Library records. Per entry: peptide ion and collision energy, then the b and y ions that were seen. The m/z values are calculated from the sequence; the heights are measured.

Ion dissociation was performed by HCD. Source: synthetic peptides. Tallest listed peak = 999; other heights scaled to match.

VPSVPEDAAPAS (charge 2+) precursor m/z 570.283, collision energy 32
<pre>
1) [106.050,128] (y1)
2) [177.087,39] (y2)
3) [197.128,105] (b2)
4) [274.140,999] (y3)
5) [284.160,175] (b3)
6) [345.177,97] (y4)
7) [383.229,90] (b4)
8) [724.351,160] (b7)
9) [795.388,252] (b8)
10) [866.425,385] (b9)
</pre>

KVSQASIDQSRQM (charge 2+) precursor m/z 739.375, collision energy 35
<pre>
1) [150.058,48] (y1)
2) [228.171,210] (b2)
3) [315.203,68] (b3)
4) [514.298,71] (b5)
5) [521.250,188] (y4)
6) [600.820,67] (b11 2+)
7) [649.309,809] (y5)
8) [675.328,102] (y12 2+)
9) [764.336,397] (y6)
10) [877.420,291] (y7)
11) [964.452,674] (y8)
12) [1035.489,712] (y9)
13) [1163.547,132] (y10)
14) [1250.579,999] (y11)
15) [1349.648,256] (y12)
</pre>

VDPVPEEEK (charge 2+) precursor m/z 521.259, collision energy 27
<pre>
1) [147.113,6] (y1)
2) [215.103,196] (b2)
3) [276.155,26] (y2)
4) [312.155,74] (b3)
5) [316.150,35] (y5 2+)
6) [365.685,9] (y6 2+)
7) [405.198,18] (y3)
8) [411.224,26] (b4)
9) [414.211,753] (y7 2+)
10) [471.724,52] (y8 2+)
11) [534.241,10] (y4)
12) [631.293,999] (y5)
13) [730.362,49] (y6)
14) [827.415,488] (y7)
15) [942.441,46] (y8)
</pre>

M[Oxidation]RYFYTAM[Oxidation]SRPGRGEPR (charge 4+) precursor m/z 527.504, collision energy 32
<pre>
1) [175.119,151] (y1)
2) [272.172,999] (y2)
3) [304.144,17] (b2)
4) [308.842,50] (y8 3+)
5) [337.853,56] (y9 3+)
6) [384.709,60] (y7 2+)
7) [410.544,17] (y11 3+)
8) [439.697,36] (b6 2+)
9) [444.226,24] (y12 3+)
10) [458.236,61] (y4)
11) [467.207,29] (b3)
12) [498.581,47] (y13 3+)
13) [506.276,57] (y9 2+)
14) [547.604,98] (y14 3+)
15) [550.594,41] (b13 3+)
16) [579.793,22] (y10 2+)
17) [601.958,92] (y15 3+)
18) [612.615,507] (b15 3+)
19) [614.276,153] (b4)
20) [665.836,20] (y12 2+)
21) [777.339,76] (b5)
22) [878.387,25] (b6)
</pre>

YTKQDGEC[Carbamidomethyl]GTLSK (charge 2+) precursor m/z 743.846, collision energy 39
<pre>
1) [147.113,508] (y1)
2) [234.145,999] (y2)
3) [265.118,49] (b2)
4) [347.229,395] (y3)
5) [448.277,68] (y4)
6) [505.298,297] (y5)
7) [521.272,80] (b4)
8) [611.790,90] (y11 2+)
9) [636.299,74] (b5)
10) [665.329,358] (y6)
11) [851.393,448] (y8)
12) [966.420,398] (y9)
13) [1094.478,287] (y10)
14) [1222.573,62] (y11)
</pre>

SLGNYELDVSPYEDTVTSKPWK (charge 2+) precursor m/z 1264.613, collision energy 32
<pre>
1) [201.123,164] (b2)
2) [258.145,77] (b3)
3) [333.192,116] (y2)
4) [372.188,133] (b4)
5) [430.245,739] (y3)
6) [535.251,211] (b5)
7) [558.340,228] (y4)
8) [645.372,121] (y5)
9) [664.294,136] (b6)
10) [746.420,301] (y6)
11) [777.378,54] (b7)
12) [845.488,62] (y7)
13) [892.405,205] (b8)
14) [946.536,229] (y8)
15) [991.473,118] (b9)
16) [997.491,68] (y17 2+)
17) [1061.563,149] (y9)
18) [1078.505,78] (b10)
19) [1079.023,62] (y18 2+)
20) [1190.605,126] (y10)
21) [1353.668,79] (y11)
22) [1450.721,999] (y12)
23) [1537.753,938] (y13)
24) [1636.822,184] (y14)
25) [1751.849,275] (y15)
26) [1864.933,166] (y16)
27) [1993.975,84] (y17)
</pre>

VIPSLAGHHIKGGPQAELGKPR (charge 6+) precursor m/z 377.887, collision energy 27
<pre>
1) [175.119,362] (y1)
2) [213.160,300] (b2)
3) [272.172,642] (y2)
4) [285.690,561] (y5 2+)
5) [385.730,259] (y7 2+)
6) [397.245,127] (b4)
7) [400.267,149] (y3)
8) [413.239,78] (y12 3+)
9) [457.288,999] (y4)
10) [496.620,214] (y14 3+)
11) [498.284,152] (b15 3+)
12) [498.285,152] (y9 2+)
13) [555.307,231] (y11 2+)
14) [561.313,136] (y16 3+)
15) [570.372,651] (y5)
16) [584.992,407] (y17 3+)
17) [619.354,138] (y12 2+)
18) [675.896,89] (y13 2+)
19) [699.415,227] (y6)
20) [744.426,123] (y14 2+)
21) [770.452,100] (y7)
</pre>

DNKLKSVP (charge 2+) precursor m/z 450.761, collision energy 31
<pre>
1) [116.071,999] (y1)
2) [215.139,29] (y2)
3) [230.077,34] (b2)
4) [302.171,2] (y3)
5) [336.226,17] (y6 2+)
6) [343.695,17] (b6 2+)
7) [358.172,55] (b3)
8) [393.248,57] (y7 2+)
9) [430.266,16] (y4)
10) [471.256,114] (b4)
11) [543.350,28] (y5)
12) [599.351,43] (b5)
13) [671.445,34] (y6)
14) [686.383,48] (b6)
15) [785.452,142] (b7)
</pre>